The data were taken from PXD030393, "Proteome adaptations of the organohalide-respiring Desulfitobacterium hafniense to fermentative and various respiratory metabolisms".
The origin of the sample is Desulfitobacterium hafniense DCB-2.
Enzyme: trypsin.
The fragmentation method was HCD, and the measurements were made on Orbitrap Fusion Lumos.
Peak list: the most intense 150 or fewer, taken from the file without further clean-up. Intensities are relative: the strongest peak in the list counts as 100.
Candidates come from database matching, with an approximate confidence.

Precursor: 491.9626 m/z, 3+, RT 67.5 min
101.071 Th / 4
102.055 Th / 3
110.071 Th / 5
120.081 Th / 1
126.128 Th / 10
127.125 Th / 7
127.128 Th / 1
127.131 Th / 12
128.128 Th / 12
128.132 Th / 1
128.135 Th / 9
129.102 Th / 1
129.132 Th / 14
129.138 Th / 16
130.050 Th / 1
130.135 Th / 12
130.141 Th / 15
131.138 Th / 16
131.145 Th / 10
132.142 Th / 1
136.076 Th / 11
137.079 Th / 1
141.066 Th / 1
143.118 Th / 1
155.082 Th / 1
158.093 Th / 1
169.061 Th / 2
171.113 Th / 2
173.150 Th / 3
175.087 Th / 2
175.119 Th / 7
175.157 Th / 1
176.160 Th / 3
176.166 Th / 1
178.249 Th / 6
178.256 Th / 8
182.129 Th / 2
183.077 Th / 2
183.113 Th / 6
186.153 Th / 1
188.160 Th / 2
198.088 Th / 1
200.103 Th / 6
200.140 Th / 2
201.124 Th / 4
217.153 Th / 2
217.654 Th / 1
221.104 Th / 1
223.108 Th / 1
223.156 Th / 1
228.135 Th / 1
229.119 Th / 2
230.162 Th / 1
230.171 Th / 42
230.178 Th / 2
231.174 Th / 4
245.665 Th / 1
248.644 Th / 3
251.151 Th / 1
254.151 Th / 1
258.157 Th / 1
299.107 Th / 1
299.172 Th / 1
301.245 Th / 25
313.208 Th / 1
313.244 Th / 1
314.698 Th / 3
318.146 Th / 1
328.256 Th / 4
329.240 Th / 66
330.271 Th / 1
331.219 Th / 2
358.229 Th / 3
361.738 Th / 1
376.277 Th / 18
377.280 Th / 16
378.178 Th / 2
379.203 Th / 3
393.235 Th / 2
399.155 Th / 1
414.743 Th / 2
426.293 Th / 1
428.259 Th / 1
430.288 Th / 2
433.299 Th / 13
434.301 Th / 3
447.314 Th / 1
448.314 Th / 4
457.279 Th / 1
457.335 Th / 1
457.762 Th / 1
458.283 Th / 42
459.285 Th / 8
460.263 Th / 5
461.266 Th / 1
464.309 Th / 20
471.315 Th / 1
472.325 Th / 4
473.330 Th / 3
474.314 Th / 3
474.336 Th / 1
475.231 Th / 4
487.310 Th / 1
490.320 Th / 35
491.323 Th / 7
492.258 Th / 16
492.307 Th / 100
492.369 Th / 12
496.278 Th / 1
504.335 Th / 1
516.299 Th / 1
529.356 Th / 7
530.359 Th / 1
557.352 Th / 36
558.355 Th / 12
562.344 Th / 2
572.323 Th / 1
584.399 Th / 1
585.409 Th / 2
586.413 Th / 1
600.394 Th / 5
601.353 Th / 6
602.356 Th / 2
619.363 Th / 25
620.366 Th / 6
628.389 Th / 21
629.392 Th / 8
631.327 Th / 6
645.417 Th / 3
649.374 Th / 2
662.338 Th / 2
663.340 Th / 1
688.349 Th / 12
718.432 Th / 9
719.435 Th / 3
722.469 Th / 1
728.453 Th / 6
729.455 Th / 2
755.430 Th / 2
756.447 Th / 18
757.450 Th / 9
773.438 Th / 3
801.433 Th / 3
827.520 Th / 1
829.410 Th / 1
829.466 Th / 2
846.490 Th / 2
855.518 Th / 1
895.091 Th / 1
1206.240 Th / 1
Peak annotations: 376.277 = y1+ +K(+229.16); 433.299 = y2+ +G; 217.153 = y2++; 490.320 = y3+ +G; 245.665 = y3++; 619.363 = y4+ +E; 718.432 = y5+ +V; 846.490 = y6+ +Q; 458.283 = b1+ +(+229.16)-K(+100.02); 557.352 = b2+ +V; 628.389 = b3+ +A; 314.698 = b3++; 756.447 = b4+ +Q; 855.518 = b5+ +V; 428.259 = b5++; 601.353 = y4-H2O+; 829.466 = y6-NH3+; 414.743 = y6-H2O++; 430.288 = a1+; 529.356 = a2+; 600.394 = a3+; 728.453 = a4+; 827.520 = a5+; 143.118 = int VA-CO; 171.113 = int VA; 200.103 = int AQ; 200.140 = int QV-CO; 201.124 = int VE-CO; 228.135 = int QV; 229.119 = int VE; 299.172 = int VAQ; 101.071 = imm. Q; 102.055 = imm. E; 230.171 = intact tag; 126.128 = tag reporter; 127.125 = tag reporter; 127.128 = tag reporter; 127.131 = tag reporter; 128.128 = tag reporter; 128.132 = tag reporter; 128.135 = tag reporter; 129.132 = tag reporter; 129.138 = tag reporter; 130.135 = tag reporter; 130.141 = tag reporter; 131.138 = tag reporter; 131.145 = tag reporter; 132.142 = tag reporter isotope; 217.654 = y2++ isotope; 231.174 = intact tag isotope; 434.301 = y2+ isotope; 459.285 = b1+ isotope; 491.323 = y3+ isotope; 530.359 = a2+ isotope; 558.355 = b2+ isotope; 602.356 = y4-H2O+ isotope; 620.366 = y4+ isotope; 629.392 = b3+ isotope; 719.435 = y5+ isotope; 729.455 = a4+ isotope; 757.450 = b4+ isotope
Peptide: (+229.16)-K(+100.02)VAQVEGGK(+229.16) - 90%
Modified residues: a TMT 6/10/11-plex tag on the N-terminus, succinylation on K1 and a TMT 6/10/11-plex tag on K9
Molecular formula: C59[13C]8H114N14[15N]2O20
Calculated monoisotopic mass: 1472.8604 Da
Precursor mass error: +3.7 ppm
Intensity explained: 55%
Bond coverage: 8 of 8
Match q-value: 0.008
Taxon: Desulfitobacterium hafniense
Neutral mass: 1472.866 Da
Order not fixed by the main ion series: none